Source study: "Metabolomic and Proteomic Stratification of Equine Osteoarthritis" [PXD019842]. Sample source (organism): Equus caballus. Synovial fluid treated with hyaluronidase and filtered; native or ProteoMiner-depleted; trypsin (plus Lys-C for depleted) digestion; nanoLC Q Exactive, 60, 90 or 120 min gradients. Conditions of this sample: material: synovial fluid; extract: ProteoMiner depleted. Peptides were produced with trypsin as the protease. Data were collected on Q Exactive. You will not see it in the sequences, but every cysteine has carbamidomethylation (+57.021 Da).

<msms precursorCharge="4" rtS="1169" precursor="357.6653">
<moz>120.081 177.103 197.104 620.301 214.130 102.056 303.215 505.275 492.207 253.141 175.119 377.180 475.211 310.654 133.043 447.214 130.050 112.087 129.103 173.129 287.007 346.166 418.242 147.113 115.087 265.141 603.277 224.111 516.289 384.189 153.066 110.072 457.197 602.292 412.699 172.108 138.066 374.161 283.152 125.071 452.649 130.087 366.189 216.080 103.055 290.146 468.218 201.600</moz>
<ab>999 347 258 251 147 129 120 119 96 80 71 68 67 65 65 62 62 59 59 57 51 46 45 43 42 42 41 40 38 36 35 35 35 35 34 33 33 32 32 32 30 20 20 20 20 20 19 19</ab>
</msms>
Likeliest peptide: GRCTEGFN[Deamidated]SDRK, 99%
Calculated monoisotopic mass: 1426.6259 Da
Precursor error: +4.3 ppm
Matched intensity: 70%
Bond coverage: 10 of 11
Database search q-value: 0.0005
From protein: Vitronectin (VTN, F6V881)
Protein positions: 26-37
Organism: Equus caballus
Observed mass: 1426.632 Da
Residues the ladder does not order: G1-R2
Peak assignments: 102.056 -> E immonium, 112.087 -> R-NH3 immonium, 120.081 -> F immonium, 129.103 -> y1-H2O, 130.087 -> y1-NH3, 133.043 -> C(cam) immonium, 147.113 -> y1, 197.104 -> b2-NH3, 214.130 -> b2, 253.141 -> y4++, 303.215 -> y2, 310.654 -> y5++, 346.166 -> a3, 374.161 -> b3, 384.189 -> y6++, 412.699 -> y7++, 418.242 -> y3, 447.214 -> a4, 457.197 -> b4-H2O, 468.218 -> y8-H2O++, 475.211 -> b4, 505.275 -> y4, 602.292 -> y5-H2O, 603.277 -> y5-NH3, 620.301 -> y5